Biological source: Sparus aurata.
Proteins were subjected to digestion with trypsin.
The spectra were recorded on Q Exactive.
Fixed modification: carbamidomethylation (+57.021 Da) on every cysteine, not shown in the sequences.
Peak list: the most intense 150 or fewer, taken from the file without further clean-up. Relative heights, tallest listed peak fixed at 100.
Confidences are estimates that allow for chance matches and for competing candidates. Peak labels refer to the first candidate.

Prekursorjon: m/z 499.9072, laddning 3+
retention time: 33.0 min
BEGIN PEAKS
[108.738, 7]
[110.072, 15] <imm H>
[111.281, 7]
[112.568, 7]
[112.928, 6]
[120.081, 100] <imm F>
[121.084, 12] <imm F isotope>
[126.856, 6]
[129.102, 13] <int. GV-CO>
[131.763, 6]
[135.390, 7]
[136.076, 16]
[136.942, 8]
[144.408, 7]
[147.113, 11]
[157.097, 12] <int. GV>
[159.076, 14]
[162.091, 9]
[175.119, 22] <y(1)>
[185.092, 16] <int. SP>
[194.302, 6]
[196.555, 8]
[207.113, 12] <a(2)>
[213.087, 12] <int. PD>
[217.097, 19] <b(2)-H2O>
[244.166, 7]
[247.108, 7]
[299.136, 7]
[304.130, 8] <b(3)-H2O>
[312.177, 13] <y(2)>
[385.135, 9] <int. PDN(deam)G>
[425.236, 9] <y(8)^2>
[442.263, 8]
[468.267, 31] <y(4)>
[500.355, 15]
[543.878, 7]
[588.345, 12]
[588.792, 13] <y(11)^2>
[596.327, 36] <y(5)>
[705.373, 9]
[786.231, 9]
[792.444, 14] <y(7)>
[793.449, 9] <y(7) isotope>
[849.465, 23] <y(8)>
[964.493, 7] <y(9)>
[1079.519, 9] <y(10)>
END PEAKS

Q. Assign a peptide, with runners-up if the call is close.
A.
1) FSSPDN(deam)GPVQGVHR	confident

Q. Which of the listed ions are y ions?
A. y1, y2, y4, y5, y7, y8, y9, y10 and y11.

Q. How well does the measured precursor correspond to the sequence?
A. The calculated m/z is 499.9075, so the error is -0.7 ppm.

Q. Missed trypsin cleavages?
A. None.

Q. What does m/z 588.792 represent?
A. The m/z 588.792 peak is y(11)^2, meaning the last 11 residues (PDNGPVQGVHR), charge 2+.